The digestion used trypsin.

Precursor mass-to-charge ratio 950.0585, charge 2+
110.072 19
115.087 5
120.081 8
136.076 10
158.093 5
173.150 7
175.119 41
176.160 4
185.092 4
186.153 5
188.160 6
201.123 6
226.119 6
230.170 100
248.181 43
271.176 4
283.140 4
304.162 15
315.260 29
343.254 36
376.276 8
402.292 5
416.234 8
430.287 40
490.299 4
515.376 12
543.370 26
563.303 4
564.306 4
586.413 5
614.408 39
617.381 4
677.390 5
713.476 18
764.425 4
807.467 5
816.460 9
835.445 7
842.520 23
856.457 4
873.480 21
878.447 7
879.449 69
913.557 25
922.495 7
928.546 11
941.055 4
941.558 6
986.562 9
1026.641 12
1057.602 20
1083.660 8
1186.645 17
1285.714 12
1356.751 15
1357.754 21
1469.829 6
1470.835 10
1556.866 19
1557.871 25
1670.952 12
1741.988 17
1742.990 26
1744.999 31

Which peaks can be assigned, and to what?
175.119 y1; 490.299 y4; 816.460 y7; 873.480 y8; 986.562 y9; 1057.602 y10; 1186.645 y11; 1285.714 y12; 1356.751 y13; 1469.829 y14; 1556.866 y15; 343.254 b1; 430.287 b2; 543.370 b3; 614.408 b4; 713.476 b5; 842.520 b6; 913.557 b7; 1026.641 b8; 1083.660 b9; 158.093 y1-NH3; 271.176 y2-NH3; 856.457 y8-NH3; 315.260 a1; 402.292 a2; 515.376 a3; 586.413 a4; 941.055 precursor-H2O^2; 201.123 int. SL; 226.119 int. PQ; 283.140 int. GPQ; 230.170 intact tag; 941.558 precursor-H2O^2 13C; 1357.754 y13 13C; 1470.835 y14 13C; 1557.871 y15 13C

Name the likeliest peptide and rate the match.
#1 (tmt)-LSLAVEAIGPQTTTIR: 0.99

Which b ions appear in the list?
b1, b2, b3, b4, b5, b6, b7, b8 and b9.

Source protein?
Flavoprotein (Synpcc7942_1809, Q31M80), residues 10 to 25 (other genes whose proteins hold it: 1).

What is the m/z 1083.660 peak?
The signal at m/z 1083.660 corresponds to b9, namely the first 9 residues (LSLAVEAIG), charge 1+.

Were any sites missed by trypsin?
Zero.